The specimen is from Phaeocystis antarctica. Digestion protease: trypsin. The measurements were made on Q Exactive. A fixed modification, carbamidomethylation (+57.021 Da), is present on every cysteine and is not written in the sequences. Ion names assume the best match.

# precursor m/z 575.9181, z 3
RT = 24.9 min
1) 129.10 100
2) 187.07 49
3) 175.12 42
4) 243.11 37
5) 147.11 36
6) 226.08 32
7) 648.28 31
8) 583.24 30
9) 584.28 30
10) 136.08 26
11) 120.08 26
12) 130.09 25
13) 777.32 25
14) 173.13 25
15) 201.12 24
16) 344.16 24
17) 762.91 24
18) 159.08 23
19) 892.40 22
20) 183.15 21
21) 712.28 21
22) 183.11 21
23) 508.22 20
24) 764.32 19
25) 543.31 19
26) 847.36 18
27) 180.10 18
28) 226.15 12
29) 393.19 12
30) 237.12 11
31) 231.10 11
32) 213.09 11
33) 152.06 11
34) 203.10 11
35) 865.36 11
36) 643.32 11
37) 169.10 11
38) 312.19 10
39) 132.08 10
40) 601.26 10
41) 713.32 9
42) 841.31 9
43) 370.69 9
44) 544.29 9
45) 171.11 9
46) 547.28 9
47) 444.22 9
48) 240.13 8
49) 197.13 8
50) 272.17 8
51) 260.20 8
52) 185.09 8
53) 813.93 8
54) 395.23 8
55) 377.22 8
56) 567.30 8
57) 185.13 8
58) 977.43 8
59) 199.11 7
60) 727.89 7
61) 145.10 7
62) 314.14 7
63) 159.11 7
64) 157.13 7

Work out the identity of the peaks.
175.12 y1 +R
393.19 y3 +M[Oxidation]A
508.22 y4 +D
712.28 y6 +GM[Oxidation]
243.11 b2 +NQ
344.16 b3 +T
444.22 y4-CH4SO
648.28 y6-CH4SO
777.32 y7-CH4SO
226.08 b2-NH3

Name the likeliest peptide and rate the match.
1. NQTPITTEEGM[Oxidation]DM[Oxidation]AR | 99%

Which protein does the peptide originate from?
Uncharacterized protein (PANT1444_LOCUS16949, A0A7S0F3U2), residues 136 to 150.

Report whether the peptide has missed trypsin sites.
Count: 0.

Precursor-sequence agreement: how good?
theoretical_mz=575.9188; error=-1.2 ppm.